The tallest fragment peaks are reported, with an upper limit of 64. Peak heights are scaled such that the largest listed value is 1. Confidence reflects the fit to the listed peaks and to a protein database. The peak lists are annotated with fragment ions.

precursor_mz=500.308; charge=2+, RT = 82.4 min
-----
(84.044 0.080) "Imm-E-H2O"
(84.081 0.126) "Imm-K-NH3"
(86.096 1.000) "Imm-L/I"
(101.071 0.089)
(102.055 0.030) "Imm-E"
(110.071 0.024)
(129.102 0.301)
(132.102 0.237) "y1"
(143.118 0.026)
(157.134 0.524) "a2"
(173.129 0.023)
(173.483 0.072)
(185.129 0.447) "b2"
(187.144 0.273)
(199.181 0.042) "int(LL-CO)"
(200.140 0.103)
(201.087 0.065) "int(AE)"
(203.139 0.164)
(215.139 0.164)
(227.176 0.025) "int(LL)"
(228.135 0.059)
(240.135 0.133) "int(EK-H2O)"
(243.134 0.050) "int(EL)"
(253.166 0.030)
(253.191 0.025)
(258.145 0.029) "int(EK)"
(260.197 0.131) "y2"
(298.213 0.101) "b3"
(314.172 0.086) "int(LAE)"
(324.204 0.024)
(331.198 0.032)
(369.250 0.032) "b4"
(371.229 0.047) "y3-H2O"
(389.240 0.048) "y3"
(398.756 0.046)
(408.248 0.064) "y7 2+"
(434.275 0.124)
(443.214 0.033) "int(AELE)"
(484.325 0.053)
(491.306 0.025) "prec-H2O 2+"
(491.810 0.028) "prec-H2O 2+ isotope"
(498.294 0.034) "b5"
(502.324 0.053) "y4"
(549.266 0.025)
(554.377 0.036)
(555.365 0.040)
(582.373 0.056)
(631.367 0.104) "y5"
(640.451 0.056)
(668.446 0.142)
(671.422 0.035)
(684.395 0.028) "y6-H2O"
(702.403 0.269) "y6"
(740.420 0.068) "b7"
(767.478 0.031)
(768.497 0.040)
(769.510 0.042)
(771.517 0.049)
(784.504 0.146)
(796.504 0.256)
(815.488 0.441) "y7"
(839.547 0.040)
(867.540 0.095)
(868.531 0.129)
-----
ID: ALLAELEKI (confidence 99%)
Formula: C46H82N10O14 | Matched intensity: 61%
Apparently also in the isolation window: TLLRALQAL (2+, m/z 499.82): y2 203.139, b2 215.139, y3 331.198, b4 484.325, b5 555.365, b6 668.446, y6 671.422, y7 784.504, b7 796.504, b8 867.540

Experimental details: Organism of origin: Homo sapiens. Conditions of this sample: run type: fraction series; strain: SK-N-MC expressing HLA-A*02:01; material: cells; health: Ewing sarcoma; treatment: interferon gamma; dose: 100 IU/mL; time: 24 h; extract: HLA class I peptides (bb7.2 immunoprecipitation); fraction: 5. Proteolytic digestion was not part of the sample preparation. MS instrument: Orbitrap Fusion | fragmentation: HCD.